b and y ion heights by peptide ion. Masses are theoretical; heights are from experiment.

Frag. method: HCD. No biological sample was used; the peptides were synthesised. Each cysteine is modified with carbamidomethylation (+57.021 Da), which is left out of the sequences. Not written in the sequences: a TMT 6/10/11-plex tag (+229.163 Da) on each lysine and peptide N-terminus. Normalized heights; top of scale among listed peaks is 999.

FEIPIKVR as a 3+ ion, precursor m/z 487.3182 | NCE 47
175.119 : 549 = y1; 274.187 : 80 = y2; 377.239 : 410 = b1; 421.295 : 140 = y5++; 477.837 : 50 = y6++
506.281 : 999 = b2; 542.358 : 10 = y7++; 593.884 : 30 = b6++; 619.365 : 320 = b3; 631.445 : 30 = y3
716.418 : 30 = b4; 744.529 : 20 = y4; 829.502 : 30 = b5; 841.582 : 230 = y5; 954.666 : 20 = y6
1083.709 : 20 = y7

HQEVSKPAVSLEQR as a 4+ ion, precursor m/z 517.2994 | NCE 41
175.119 : 280 = y1; 184.118 : 120 = b1++; 248.147 : 569 = b2++; 303.178 : 490 = y2; 312.669 : 769 = b3++
362.203 : 100 = b4++; 367.229 : 999 = b1; 389.901 : 160 = b6+++; 405.719 : 60 = b5++; 422.252 : 20 = b7+++
432.220 : 190 = y3; 445.931 : 20 = b8+++; 450.251 : 20 = y8++; 495.288 : 430 = b2; 545.304 : 160 = y4
584.348 : 430 = b6++; 624.330 : 410 = b3; 628.880 : 110 = y9++; 632.336 : 619 = y5; 632.874 : 30 = b7++
668.393 : 90 = b8++; 672.396 : 360 = y10++; 717.927 : 30 = b9++; 721.930 : 140 = y11++; 723.399 : 70 = b4
731.405 : 280 = y6; 761.443 : 20 = b10++; 786.451 : 40 = y12++; 802.442 : 240 = y7; 810.431 : 50 = b5
899.495 : 490 = y8

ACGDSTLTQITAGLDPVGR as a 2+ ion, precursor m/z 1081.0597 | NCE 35
175.119 : 60 = y1; 232.140 : 20 = y2; 301.207 : 70 = b1; 331.209 : 10 = y3; 428.262 : 999 = y4
461.238 : 50 = b2; 518.259 : 30 = b3; 543.289 : 20 = y5; 633.286 : 190 = b4; 713.394 : 20 = y7
720.318 : 40 = b5; 784.431 : 20 = y8; 821.366 : 80 = b6; 885.479 : 40 = y9; 934.450 : 80 = b7
998.563 : 40 = y10; 1035.498 : 70 = b8; 1126.621 : 20 = y11; 1163.556 : 100 = b9; 1227.669 : 40 = y12
1276.641 : 70 = b10; 1340.753 : 20 = y13; 1377.688 : 40 = b11; 1441.801 : 20 = y14; 1448.725 : 20 = b12
1505.747 : 20 = b13; 1528.833 : 80 = y15; 1618.831 : 10 = b14; 1700.881 : 20 = y17; 1733.858 : 110 = b15
1860.912 : 20 = y18

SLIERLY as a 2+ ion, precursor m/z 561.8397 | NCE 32
182.081 : 160 = y1; 295.165 : 160 = y2; 317.202 : 110 = b1; 414.761 : 999 = b5++; 430.286 : 240 = b2
451.266 : 260 = y3; 471.303 : 270 = b6++; 543.370 : 400 = b3; 672.413 : 340 = b4; 693.393 : 100 = y5
806.477 : 140 = y6

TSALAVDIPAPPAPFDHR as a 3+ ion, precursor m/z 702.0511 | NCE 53
175.119 : 470 = y1; 312.178 : 999 = y2; 331.218 : 200 = b1; 336.167 : 60 = y5++; 418.250 : 410 = b2
427.205 : 30 = y3; 489.287 : 859 = b3; 574.273 : 40 = y4; 602.371 : 659 = b4; 671.326 : 100 = y5
673.408 : 370 = b5; 742.363 : 30 = y6; 772.477 : 50 = b6; 839.416 : 60 = y7; 887.504 : 190 = b7
936.469 : 10 = y8

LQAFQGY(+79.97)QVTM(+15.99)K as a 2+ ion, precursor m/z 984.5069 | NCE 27
343.254 : 999 = b1; 376.276 : 739 = y1; 471.313 : 909 = b2; 523.311 : 260 = y2; 542.350 : 859 = b3
624.359 : 569 = y3; 689.418 : 809 = b4; 723.427 : 150 = y4; 813.383 : 80 = y11++; 817.477 : 739 = b5
851.486 : 170 = y5; 874.498 : 130 = b6; 1094.516 : 100 = y6; 1117.528 : 150 = b7; 1151.537 : 420 = y7
1245.587 : 90 = b8; 1279.595 : 50 = y8; 1344.655 : 230 = b9; 1426.664 : 260 = y9; 1445.703 : 110 = b10
1497.701 : 250 = y10; 1592.738 : 140 = b11

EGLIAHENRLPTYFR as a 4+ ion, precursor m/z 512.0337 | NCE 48
175.119 : 330 = y1; 322.187 : 70 = y2; 342.179 : 10 = y5++; 359.213 : 340 = b1; 416.234 : 999 = b2
417.233 : 190 = b9+++; 425.753 : 10 = b6++; 485.251 : 50 = y3; 490.274 : 10 = b7++; 529.318 : 659 = b3
533.793 : 60 = y8++; 586.298 : 50 = y4; 598.315 : 40 = y9++; 642.402 : 120 = b4; 666.844 : 20 = y10++
683.351 : 170 = y5; 702.363 : 20 = y11++; 713.440 : 60 = b5; 796.435 : 40 = y6

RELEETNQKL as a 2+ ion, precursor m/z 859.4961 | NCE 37
386.271 : 490 = b1; 489.360 : 430 = y2; 515.314 : 150 = b2; 617.418 : 250 = y3; 628.398 : 110 = b3
731.461 : 170 = y4; 757.441 : 450 = b4; 793.949 : 999 = b9++; 832.509 : 350 = y5; 886.483 : 360 = b5
961.552 : 280 = y6; 1090.594 : 170 = y7; 1101.574 : 150 = b7; 1203.678 : 170 = y8; 1229.632 : 170 = b8
1332.721 : 270 = y9

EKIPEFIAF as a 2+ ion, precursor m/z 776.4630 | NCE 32
166.086 : 30 = y1; 237.123 : 40 = y2; 359.213 : 20 = b1; 463.807 : 10 = b4++; 528.329 : 400 = b5++
601.863 : 999 = b6++; 658.405 : 939 = b7++; 693.924 : 719 = b8++; 716.471 : 60 = b2; 723.371 : 30 = y6
829.555 : 130 = b3; 1055.650 : 60 = b5; 1193.713 : 20 = y8; 1202.719 : 90 = b6; 1315.803 : 30 = b7